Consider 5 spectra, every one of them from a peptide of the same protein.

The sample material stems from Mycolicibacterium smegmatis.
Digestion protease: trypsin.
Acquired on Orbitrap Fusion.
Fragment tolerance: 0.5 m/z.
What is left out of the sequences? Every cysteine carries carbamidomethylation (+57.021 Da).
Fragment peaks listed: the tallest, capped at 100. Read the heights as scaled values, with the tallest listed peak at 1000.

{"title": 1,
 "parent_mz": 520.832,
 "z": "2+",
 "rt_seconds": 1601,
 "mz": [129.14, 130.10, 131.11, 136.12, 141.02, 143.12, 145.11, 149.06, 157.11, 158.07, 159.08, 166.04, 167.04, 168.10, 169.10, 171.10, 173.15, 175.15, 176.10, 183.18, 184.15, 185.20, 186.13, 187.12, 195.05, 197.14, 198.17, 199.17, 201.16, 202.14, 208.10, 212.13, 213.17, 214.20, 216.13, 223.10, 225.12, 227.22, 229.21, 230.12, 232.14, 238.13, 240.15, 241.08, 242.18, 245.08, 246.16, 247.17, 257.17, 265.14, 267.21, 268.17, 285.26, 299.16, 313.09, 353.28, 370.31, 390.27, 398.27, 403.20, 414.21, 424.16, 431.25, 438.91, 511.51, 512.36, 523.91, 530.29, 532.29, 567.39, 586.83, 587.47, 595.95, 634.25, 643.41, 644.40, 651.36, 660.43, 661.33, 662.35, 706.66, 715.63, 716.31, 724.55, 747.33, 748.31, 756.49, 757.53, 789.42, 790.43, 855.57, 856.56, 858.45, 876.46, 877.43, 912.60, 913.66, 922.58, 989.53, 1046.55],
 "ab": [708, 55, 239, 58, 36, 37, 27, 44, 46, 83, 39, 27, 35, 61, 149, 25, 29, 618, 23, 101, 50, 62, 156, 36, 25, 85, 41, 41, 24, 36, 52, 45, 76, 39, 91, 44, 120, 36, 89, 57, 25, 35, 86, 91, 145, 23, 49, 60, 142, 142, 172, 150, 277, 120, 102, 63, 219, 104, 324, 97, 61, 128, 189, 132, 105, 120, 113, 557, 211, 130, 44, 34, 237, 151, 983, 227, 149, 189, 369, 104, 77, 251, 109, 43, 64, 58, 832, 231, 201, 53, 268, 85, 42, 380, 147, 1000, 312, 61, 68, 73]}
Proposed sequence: KGVIIVNAAR, probability 99%
Ions assigned: 912.60 = y9 | 643.41 = y6 | 756.49 = y7 | 175.15 = y1 | 530.29 = y5 | 398.27 = b4 | 913.66 = y9+i | 285.26 = b3 | 855.57 = y8 | 757.53 = y7+i | 644.40 = y6+i | 370.31 = a4 | 431.25 = y4 | 267.21 = b3-H2O | 186.13 = b2 | 169.10 = b2-NH3 | 257.17 = a3 | 299.16 = y3-H2O | 856.56 = y8+i | 158.07 = a2 or y1-NH3 | 414.21 = y4-NH3 | 168.10 = b2-H2O | 246.16 = y2 | 157.11 = y1-H2O | 724.55 = b7

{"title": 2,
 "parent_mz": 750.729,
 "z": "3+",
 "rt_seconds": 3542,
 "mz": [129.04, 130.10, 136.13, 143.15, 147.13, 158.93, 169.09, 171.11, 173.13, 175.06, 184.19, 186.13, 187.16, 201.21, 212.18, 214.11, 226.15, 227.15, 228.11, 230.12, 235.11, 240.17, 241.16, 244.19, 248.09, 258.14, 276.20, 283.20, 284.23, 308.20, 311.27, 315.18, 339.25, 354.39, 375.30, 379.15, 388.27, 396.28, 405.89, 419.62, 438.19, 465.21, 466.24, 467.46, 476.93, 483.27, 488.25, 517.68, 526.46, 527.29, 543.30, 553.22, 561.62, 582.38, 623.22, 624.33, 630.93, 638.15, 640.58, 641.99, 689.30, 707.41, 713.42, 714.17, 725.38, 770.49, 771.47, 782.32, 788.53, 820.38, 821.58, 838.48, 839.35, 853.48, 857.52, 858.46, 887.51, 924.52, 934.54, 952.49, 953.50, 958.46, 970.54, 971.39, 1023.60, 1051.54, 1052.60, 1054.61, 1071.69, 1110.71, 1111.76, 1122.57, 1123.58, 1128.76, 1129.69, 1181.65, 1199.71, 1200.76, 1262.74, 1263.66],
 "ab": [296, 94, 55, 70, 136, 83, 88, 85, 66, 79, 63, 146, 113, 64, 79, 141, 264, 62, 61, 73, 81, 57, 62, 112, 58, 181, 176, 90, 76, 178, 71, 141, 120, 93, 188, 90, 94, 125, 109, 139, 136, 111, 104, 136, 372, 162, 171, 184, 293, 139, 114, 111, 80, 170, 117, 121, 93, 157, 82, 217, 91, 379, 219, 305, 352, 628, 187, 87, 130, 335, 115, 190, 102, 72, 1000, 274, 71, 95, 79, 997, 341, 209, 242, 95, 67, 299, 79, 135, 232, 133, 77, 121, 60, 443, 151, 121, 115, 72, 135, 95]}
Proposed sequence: AVHADGSSINVAGTLSGPQLVEK, probability 99%
Ions assigned: 857.52 = y8 | 952.49 = b10 | 770.49 = y7 | 1128.76 = y11 | 476.93 = b10²⁺ | 725.38 = b8 | 953.50 = b10+i | 820.38 = b9-H2O | 1051.54 = b11 | 526.46 = b11²⁺ | 858.46 = y8+i | 970.54 = y9 | 1071.69 = y10 | 713.42 = y6 | 838.48 = b9 | 375.30 = y3 | 771.47 = y7+i | 258.14 = y2-H2O | 308.20 = b3 | 276.20 = y2 | 488.25 = y4 | 1129.69 = y11+i | 147.13 = y1 | 1054.61 = y10-NH3 | 1122.57 = b12 | 821.58 = b9-H2O+i | 1199.71 = y12 | 839.35 = b9+i | 924.52 = a10 | 971.39 = y9+i | 171.11 = b2 | 934.54 = b10-H2O | 1200.76 = y12+i | 143.15 = a2 | 1123.58 = b12+i

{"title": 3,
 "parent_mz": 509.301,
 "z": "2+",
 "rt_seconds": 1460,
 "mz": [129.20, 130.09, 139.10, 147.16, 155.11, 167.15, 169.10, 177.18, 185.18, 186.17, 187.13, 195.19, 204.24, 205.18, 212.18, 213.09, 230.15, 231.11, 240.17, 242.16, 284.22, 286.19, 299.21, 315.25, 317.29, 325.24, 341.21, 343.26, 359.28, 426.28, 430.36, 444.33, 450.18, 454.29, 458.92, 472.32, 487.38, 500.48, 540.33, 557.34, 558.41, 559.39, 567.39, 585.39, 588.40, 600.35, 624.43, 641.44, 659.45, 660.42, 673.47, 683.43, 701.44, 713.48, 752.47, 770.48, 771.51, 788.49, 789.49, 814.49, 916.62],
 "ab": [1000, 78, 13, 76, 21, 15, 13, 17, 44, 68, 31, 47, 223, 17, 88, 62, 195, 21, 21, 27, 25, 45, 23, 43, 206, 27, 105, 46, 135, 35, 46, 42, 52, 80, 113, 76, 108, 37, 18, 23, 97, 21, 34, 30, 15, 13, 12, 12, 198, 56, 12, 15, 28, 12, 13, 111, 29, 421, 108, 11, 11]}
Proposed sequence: TKETAGLLGK, probability 99%
Ions assigned: 129.20 = y1-H2O | 788.49 = y8 | 204.24 = y2 | 317.29 = y3 | 659.45 = y7 | 230.15 = b2 | 359.28 = b3 | 458.92 = y9²⁺ | 770.48 = y8-H2O | 789.49 = y8+i | 487.38 = y5 | 341.21 = b3-H2O | 558.41 = y6 | 212.18 = b2-H2O | 147.16 = y1 | 186.17 = y2-H2O | 660.42 = y7+i | 430.36 = y4 | 500.48 = precursor-H2O²⁺ | 701.44 = b7 | 299.21 = y3-H2O | 559.39 = y6+i | 683.43 = b7-H2O | 814.49 = b8

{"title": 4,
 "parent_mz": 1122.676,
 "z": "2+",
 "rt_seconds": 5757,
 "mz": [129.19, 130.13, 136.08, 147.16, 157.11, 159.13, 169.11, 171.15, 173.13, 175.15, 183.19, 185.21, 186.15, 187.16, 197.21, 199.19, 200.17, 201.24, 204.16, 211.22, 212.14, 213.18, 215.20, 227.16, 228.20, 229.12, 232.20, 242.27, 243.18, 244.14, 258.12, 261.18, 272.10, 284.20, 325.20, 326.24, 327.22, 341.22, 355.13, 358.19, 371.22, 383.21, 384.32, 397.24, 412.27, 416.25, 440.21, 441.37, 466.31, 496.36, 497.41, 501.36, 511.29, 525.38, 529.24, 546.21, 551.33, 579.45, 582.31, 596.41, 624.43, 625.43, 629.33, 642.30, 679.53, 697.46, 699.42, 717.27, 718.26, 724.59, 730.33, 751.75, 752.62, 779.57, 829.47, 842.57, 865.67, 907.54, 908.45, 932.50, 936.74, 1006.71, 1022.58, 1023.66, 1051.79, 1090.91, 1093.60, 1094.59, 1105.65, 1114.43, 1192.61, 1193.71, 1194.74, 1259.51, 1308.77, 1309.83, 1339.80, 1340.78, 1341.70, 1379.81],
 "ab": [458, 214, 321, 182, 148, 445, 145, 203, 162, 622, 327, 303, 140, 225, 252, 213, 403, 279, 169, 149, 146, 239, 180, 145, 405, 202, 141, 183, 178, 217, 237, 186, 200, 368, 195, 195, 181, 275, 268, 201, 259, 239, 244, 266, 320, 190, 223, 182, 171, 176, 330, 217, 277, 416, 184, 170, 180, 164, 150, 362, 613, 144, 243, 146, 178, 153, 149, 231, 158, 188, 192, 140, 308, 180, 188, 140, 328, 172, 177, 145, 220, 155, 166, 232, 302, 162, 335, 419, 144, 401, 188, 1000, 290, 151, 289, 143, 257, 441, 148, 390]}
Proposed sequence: KLGLLVGALADAPPVSLQVQVR, probability 99%
Ions assigned: 1193.71 = y11 | 175.15 = y1 | 624.43 = b6 | 525.38 = b5 | 1379.81 = y13 | 497.41 = a5 | 865.67 = b9 | 412.27 = b4 | 752.62 = b8 | 1051.79 = b11 | 1194.74 = y11+i | 1308.77 = y12 | 384.32 = a4 or y3-H2O | 629.33 = y5 | 936.74 = b10 | 501.36 = y4 | 829.47 = y7 | 724.59 = a8 | 242.27 = b2 | 157.11 = y1-H2O | 1105.65 = b12-NH3 or y10-NH3 | 625.43 = b6+i | 1309.83 = y12+i

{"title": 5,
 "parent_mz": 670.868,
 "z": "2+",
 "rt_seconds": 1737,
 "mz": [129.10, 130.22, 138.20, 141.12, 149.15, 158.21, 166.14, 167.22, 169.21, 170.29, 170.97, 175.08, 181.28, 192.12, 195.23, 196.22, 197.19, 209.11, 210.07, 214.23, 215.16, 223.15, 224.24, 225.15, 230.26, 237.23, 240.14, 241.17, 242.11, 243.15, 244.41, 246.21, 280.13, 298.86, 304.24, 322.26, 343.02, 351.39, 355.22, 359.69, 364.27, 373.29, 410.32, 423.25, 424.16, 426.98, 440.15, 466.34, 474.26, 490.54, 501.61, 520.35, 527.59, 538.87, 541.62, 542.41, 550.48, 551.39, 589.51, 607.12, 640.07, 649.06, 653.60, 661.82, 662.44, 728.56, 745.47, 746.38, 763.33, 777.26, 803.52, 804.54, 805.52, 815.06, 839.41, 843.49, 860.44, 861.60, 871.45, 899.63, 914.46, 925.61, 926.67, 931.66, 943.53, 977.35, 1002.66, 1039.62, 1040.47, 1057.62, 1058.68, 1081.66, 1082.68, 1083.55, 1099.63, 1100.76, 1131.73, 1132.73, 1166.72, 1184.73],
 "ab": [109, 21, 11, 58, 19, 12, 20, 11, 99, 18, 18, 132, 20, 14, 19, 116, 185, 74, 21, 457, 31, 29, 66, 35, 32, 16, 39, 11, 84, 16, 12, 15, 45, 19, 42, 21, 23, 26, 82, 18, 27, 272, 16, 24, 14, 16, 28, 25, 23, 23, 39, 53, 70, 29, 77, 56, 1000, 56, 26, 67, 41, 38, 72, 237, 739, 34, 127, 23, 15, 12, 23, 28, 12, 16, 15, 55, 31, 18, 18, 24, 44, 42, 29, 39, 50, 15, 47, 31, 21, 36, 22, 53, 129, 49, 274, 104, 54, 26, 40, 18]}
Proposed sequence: QIPAADATLRER, probability 99%
Ions assigned: 550.48 = y10²⁺ | 214.23 = a2 | 1099.63 = y10 | 373.29 = y6²⁺ | 661.82 = precursor-H2O²⁺ | 175.08 = y1 | 1082.68 = y10-NH3 | 745.47 = y6 | 1100.76 = y10+i | 242.11 = b2 | 224.24 = b2-H2O | 843.49 = y7-NH3 | 1081.66 = y10-H2O | 1083.55 = y10-NH3+i | 1002.66 = y9 | 914.46 = y8-NH3 | 304.24 = y2 | 1166.72 = b11 | 860.44 = y7 | 746.38 = y6+i | 322.26 = b3-NH3 | 861.60 = y7+i

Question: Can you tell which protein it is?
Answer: D-3-phosphoglycerate dehydrogenase (serA, I7FJ29).

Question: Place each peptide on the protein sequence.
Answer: QIPAADATLRER (116-127), TKETAGLLGK (206-215), KGVIIVNAAR (223-232), KLGLLVGALADAPPVSLQVQVR (332-353), AVHADGSSINVAGTLSGPQLVEK (416-438).

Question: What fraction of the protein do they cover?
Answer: 77 of 528 residues covered (15%).